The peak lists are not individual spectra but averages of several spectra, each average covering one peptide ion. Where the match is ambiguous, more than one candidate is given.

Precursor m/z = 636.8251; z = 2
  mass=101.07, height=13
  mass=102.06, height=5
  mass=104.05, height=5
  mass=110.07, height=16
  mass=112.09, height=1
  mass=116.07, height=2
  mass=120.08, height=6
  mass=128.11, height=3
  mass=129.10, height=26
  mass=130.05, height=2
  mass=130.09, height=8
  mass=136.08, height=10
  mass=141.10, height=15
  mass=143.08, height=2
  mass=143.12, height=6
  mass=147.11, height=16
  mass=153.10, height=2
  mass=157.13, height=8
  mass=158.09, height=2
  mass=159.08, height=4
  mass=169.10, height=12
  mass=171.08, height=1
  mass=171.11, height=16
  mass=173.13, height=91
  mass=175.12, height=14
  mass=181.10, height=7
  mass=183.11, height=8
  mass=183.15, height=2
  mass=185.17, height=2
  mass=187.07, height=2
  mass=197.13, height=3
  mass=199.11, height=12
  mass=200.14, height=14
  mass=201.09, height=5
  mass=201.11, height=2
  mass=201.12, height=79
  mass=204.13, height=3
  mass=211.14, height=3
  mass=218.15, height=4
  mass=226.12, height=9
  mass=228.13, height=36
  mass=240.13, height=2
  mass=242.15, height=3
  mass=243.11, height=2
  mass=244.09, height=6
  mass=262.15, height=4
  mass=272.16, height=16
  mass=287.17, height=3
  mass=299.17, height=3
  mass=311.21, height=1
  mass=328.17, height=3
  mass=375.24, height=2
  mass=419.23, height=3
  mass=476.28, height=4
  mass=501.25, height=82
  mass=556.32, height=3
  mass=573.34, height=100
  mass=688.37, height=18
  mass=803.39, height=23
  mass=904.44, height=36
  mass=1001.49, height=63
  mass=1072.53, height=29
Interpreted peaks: {"573.34": "y5", "173.13": "a2", "501.25": "y9 2+", "201.12": "b2", "1001.49": "y9", "904.44": "y8", "1072.53": "y10", "803.39": "y7", "688.37": "y6", "272.16": "b3", "171.11": "VA internal", "141.10": "AP-CO internal", "175.12": "y1", "169.10": "AP internal", "199.11": "PT internal", "183.11": "b2-H2O", "181.10": "PT-H2O internal", "143.12": "VA-CO internal", "476.28": "y4", "262.15": "y2", "158.09": "y1-NH3", "375.24": "y3", "112.09": "Imm-R-NH3"}
Peptide matches:
1. TVAPTDDPTLSR - firm, 99%
Modifications: none | Source protein: Acetolactate synthase isozyme 3 small subunit (ilvH, P00894) | Protein positions: 34-45 | Protein's organism: Escherichia coli | Order taken from the database: T1-V2

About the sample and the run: Sample species: Escherichia coli. Fragmented using HCD.